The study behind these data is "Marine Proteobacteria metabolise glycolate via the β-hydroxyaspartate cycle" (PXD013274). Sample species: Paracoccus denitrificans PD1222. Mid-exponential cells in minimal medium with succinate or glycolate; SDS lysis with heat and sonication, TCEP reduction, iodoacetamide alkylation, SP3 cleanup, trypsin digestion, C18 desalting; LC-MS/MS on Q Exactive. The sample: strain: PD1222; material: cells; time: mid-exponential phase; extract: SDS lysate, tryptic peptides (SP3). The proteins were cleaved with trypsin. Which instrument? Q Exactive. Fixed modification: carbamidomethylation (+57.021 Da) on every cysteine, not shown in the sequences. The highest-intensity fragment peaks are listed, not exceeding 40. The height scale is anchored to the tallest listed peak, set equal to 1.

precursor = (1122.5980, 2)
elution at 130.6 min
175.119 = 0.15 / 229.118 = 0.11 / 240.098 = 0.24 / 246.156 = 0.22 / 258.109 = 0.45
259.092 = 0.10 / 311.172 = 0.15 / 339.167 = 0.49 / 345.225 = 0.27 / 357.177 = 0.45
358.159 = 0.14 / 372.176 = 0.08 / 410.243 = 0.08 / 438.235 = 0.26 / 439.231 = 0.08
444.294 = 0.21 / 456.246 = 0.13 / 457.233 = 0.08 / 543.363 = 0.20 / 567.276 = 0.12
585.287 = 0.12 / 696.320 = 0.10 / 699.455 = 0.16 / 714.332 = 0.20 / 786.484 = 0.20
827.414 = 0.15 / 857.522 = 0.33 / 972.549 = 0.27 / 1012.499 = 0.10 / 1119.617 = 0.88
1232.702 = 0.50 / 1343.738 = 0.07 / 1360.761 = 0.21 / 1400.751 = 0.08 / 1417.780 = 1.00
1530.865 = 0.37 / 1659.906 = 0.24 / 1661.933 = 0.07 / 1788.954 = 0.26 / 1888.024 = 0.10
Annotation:
175.119 → y1
229.118 → internal VE
240.098 → b2-H2O
246.156 → y2
258.109 → b2
259.092 → internal EE
339.167 → b3-H2O
345.225 → y3
357.177 → b3
358.159 → internal VEE
372.176 → internal EEL
438.235 → b4-H2O
444.294 → y4
456.246 → b4
457.233 → internal VVEE
543.363 → y5
567.276 → b5-H2O
585.287 → b5
696.320 → b6-H2O
699.455 → y7
714.332 → b6
786.484 → y8
827.414 → b7
857.522 → y9
972.549 → y10
1012.499 → b9
1119.617 → y11
1232.702 → y12
1343.738 → y13-NH3
1360.761 → y13
1400.751 → y14-NH3
1417.780 → y14
1530.865 → y15
1659.906 → y16
1788.954 → y17
1888.024 → y18
Match: EQVVEELGQIFDASGVVVVAR
Probability correct: 99%
Other candidates: none found
Elemental formula: C99H162N26O33
Error: +0.8 ppm
Intensity explained: 96%
Backbone bonds with an ion: 18 of 20
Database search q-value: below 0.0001
Source protein: Large ribosomal subunit protein uL10 (rplJ, A1B013)
Location: 7-27
Neutral mass: 2243.181 Da